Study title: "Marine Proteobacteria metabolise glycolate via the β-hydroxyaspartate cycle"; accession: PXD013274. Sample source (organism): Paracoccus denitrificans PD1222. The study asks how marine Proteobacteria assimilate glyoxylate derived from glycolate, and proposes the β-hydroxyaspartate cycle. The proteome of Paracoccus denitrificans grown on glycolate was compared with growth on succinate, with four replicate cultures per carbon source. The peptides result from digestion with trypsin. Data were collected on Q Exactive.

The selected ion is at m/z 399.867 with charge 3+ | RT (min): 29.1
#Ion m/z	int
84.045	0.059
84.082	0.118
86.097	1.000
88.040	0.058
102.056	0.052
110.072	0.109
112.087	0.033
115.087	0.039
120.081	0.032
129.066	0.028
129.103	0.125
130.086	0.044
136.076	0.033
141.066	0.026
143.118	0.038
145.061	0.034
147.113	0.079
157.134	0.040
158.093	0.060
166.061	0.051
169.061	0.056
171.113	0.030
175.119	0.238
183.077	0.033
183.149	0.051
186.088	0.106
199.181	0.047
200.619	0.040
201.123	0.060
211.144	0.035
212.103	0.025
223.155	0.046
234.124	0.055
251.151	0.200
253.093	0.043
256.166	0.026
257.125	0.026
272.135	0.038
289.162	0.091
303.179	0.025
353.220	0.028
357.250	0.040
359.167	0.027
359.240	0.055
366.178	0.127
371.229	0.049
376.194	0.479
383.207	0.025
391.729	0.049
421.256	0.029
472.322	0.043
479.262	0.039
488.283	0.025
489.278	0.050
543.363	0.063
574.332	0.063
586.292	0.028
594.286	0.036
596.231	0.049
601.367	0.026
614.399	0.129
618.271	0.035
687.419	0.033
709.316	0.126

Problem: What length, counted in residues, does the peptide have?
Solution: Peptide length = 10 residues.

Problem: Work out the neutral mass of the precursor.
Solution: Computed: 1196.579 Da. Method: (m/z − 1.00728) × 3.

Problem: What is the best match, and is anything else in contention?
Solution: LHDLDDLSNR (prob. 99%)

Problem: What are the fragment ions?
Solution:
ion	m/z
imm. L/I	86.097
imm. D	88.040
imm. H	110.072
imm. R-NH3	112.087
y1-NH3	158.093
y1	175.119
internal LS	201.123
a2	223.155
b2	251.151
internal HD	253.093
y2-NH3	272.135
y2	289.162
y3-NH3	359.167
b3	366.178
y3	376.194
b4	479.262
y4	489.278
y5-H2O	586.292
b5	594.286
b6	709.316

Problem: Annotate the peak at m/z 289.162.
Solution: m/z 289.162, ion y2, the last 2 residues (NR), charge 1+.

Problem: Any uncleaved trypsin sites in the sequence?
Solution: It has none.

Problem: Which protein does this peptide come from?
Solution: phosphoenolpyruvate--protein phosphotransferase (Pden_0863, A1B0D0), residues 304 to 313.